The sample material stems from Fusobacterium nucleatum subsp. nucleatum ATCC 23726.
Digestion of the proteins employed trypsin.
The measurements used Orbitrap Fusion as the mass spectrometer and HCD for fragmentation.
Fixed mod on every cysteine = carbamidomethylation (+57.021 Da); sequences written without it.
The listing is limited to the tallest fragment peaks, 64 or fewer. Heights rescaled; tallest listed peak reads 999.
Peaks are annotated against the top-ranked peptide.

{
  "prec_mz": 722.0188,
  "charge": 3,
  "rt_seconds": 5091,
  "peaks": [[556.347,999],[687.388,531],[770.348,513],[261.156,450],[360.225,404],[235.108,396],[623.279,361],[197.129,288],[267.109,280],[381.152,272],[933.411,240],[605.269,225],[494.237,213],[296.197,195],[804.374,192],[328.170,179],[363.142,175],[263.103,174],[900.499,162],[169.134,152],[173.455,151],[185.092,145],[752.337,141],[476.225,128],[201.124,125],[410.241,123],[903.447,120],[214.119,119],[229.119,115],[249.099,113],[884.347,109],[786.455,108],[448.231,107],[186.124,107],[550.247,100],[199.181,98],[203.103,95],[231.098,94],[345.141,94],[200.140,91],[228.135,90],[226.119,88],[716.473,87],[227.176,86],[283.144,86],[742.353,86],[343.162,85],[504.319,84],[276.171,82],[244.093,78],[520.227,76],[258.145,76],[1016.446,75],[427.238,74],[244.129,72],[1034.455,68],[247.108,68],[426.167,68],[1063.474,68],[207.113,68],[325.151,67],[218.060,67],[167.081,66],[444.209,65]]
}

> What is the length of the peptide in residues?
18 residues long.

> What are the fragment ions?
169.134 = PV-CO internal, 185.092 = TT-H2O internal, 186.124 = NV-CO internal, 197.129 = PV internal, 200.140 = NI-CO internal, 203.103 = TT internal, 214.119 = NV internal, 228.135 = NI internal, 231.098 = TE internal, 244.093 = EN internal, 244.129 = y2-NH3, 249.099 = b2-H2O, 261.156 = y2, 267.109 = b2, 296.197 = PVV internal, 325.151 = ENV-H2O internal, 328.170 = VMP internal, 343.162 = ENV internal, 345.141 = TEN internal, 360.225 = y3, 363.142 = b3-H2O, 381.152 = b3, 410.241 = PVVN internal, 427.238 = VMPV internal, 444.209 = TENV internal, 476.225 = b4-H2O, 494.237 = b4, 556.347 = y5, 605.269 = b5-H2O, 623.279 = b5, 687.388 = y6, 742.353 = a6, 752.337 = b6-H2O, 770.348 = b6, 786.455 = y7, 900.499 = y8, 933.411 = b7, 1016.446 = b8-H2O, 1034.455 = b8

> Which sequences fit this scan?
  EHNIEFYTTENVMPVVNK, 99%

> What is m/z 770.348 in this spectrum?
The signal at m/z 770.348 is annotated b6: the first 6 residues (EHNIEF), charge 1+.

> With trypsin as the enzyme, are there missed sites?
Missed sites: 0.

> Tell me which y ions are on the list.
y2, y3, y5, y6, y7 and y8.

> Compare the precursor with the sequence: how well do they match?
The m/z should be 722.0175 in theory, so the error is +1.8 ppm.